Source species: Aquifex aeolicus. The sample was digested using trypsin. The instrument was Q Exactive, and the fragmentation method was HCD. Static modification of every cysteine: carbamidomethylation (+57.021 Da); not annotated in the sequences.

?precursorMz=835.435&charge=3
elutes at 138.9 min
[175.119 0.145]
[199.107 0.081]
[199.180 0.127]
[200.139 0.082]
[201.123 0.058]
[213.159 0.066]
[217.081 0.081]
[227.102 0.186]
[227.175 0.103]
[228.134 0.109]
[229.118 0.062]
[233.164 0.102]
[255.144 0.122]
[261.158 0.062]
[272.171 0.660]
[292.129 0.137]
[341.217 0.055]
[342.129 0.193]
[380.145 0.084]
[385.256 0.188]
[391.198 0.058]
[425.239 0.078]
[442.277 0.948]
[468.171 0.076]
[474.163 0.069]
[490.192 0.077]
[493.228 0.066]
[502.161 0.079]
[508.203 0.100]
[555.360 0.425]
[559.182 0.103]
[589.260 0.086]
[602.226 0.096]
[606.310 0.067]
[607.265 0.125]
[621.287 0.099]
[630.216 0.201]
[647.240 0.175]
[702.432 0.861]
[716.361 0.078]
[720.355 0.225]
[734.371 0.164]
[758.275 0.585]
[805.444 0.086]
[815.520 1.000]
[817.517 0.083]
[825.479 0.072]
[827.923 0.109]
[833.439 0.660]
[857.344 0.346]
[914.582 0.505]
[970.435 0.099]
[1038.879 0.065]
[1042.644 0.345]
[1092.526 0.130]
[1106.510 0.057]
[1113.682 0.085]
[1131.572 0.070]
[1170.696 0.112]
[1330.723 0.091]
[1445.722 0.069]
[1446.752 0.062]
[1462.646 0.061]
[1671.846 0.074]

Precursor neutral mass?
Mass (neutral) 2503.283 Da, computed as (m/z − 1.00728) × 3.

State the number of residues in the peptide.
Length: 22 residues.

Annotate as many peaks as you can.
175.119: y1, 272.171: y2, 385.256: y3, 442.277: y4, 555.360: y5, 702.432: y6, 815.520: y7, 914.582: y8, 1042.644: y9, 1113.682: y10, 1170.696: y11, 1330.723: y12, 1671.846: y15, 227.175: b2, 606.310: b5, 734.371: b6, 833.439: b7, 1462.646: b13, 255.144: y2-17, 827.923: y15-17(2+), 425.239: b4-18, 716.361: b6-18, 199.180: a2, 805.444: a7, 199.107: PE-28 internal, 200.139: QV-28 internal, 201.123: LS internal, 213.159: VL internal, 217.081: SE internal, 227.102: PE internal, 228.134: QV internal, 233.164: LF-28 internal, 261.158: LF internal, 292.129: YQ internal, 341.217: QVL internal, 342.129: PED internal, 380.145: SEY internal, 391.198: YQV internal, 493.228: LSEY internal, 502.161: PEDC internal, 508.203: SEYQ internal, 559.182: PEDCG internal, 630.216: PEDCGA internal

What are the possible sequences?
  ILSEYQVPEDCGAQVLFLGIPR (0.99)